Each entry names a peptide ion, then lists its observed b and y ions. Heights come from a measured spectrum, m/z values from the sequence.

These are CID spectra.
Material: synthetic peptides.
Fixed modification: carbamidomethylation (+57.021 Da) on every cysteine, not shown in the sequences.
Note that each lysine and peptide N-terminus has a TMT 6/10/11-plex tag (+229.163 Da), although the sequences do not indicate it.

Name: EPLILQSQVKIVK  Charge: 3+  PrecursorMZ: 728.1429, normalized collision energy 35
(359.213,247) (b1)
(376.276,180) (y1)
(456.266,11) (b2)
(473.347,112) (y4^2)
(475.344,101) (y2)
(522.881,56) (y5^2)
(569.350,67) (b3)
(586.910,45) (y6^2)
(588.428,90) (y3)
(630.426,112) (y7^2)
(682.434,157) (b4)
(694.456,112) (y8^2)
(750.997,168) (y9^2)
(795.518,67) (b5)
(798.000,213) (b10^2)
(807.540,79) (y10^2)
(854.542,135) (b11^2)
(864.082,22) (y11^2)
(904.076,112) (b12^2)
(912.608,999) (y12^2)
(923.576,45) (b6)
(945.686,79) (y4)
(1010.608,11) (b7)
(1044.755,45) (y5)
(1138.667,11) (b8)
(1172.813,11) (y6)
(1237.735,34) (b9)
(1259.845,22) (y7)

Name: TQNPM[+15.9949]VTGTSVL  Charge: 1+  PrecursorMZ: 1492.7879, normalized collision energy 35
(459.276,60) (b2)
(573.319,400) (b3)
(670.372,130) (b4)
(817.408,170) (b5)
(823.423,10) (y8)
(916.476,460) (b6)
(920.476,170) (y9)
(1017.524,420) (b7)
(1034.519,30) (y10)
(1074.545,140) (b8)
(1162.577,30) (y11)
(1175.593,410) (b9)
(1262.625,410) (b10)
(1361.693,999) (b11)

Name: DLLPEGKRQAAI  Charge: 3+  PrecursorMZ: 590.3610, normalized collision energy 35
(203.139,20) (y2)
(274.176,10) (y3)
(345.197,430) (b1)
(402.235,20) (y4)
(458.281,350) (b2)
(486.811,999) (y7^2)
(551.333,20) (y8^2)
(558.336,150) (y5)
(571.365,829) (b3)
(599.859,230) (y9^2)
(606.374,140) (b7^2)
(656.401,340) (y10^2)
(668.418,60) (b4)
(684.424,110) (b8^2)
(712.943,629) (y11^2)
(748.453,30) (b9^2)
(783.972,40) (b10^2)
(797.461,779) (b5)
(819.491,50) (b11^2)
(854.482,10) (b6)
(972.615,30) (y7)
(1198.711,60) (y9)

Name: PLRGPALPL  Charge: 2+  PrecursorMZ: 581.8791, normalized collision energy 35
(229.155,559) (y2)
(327.223,10) (b1)
(342.239,40) (y3)
(375.745,20) (b5^2)
(411.263,260) (b6^2)
(440.307,40) (b2)
(467.805,829) (b7^2)
(510.329,20) (y5)
(516.332,380) (b8^2)
(567.350,20) (y6)
(596.408,90) (b3)
(653.430,40) (b4)
(723.451,30) (y7)
(750.482,10) (b5)
(821.519,160) (b6)
(836.535,30) (y8)
(934.604,999) (b7)

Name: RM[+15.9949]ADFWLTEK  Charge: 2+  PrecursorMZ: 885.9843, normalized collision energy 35
(376.276,190) (y1)
(386.271,50) (b1)
(433.723,30) (b5^2)
(505.318,50) (y2)
(604.344,10) (b3)
(606.366,90) (y3)
(633.829,40) (b8^2)
(698.350,20) (b9^2)
(719.450,599) (y4)
(866.439,40) (b5)
(905.529,40) (y5)
(1052.519,999) (b6)
(1165.603,40) (b7)
(1167.625,40) (y7)
(1238.662,20) (y8)
(1266.650,20) (b8)
(1385.697,20) (y9)
(1395.693,90) (b9)

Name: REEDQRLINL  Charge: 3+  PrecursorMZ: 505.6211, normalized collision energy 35
(246.145,25) (y2)
(258.161,37) (b2^2)
(322.682,123) (b3^2)
(380.195,999) (b4^2)
(386.271,62) (b1)
(444.225,37) (b5^2)
(522.275,37) (b6^2)
(578.817,25) (b7^2)
(628.414,37) (y5)
(635.359,49) (b8^2)
(644.357,25) (b3)
(692.381,111) (b9^2)
(756.473,382) (y6)
(759.383,37) (b4)
(871.500,25) (y7)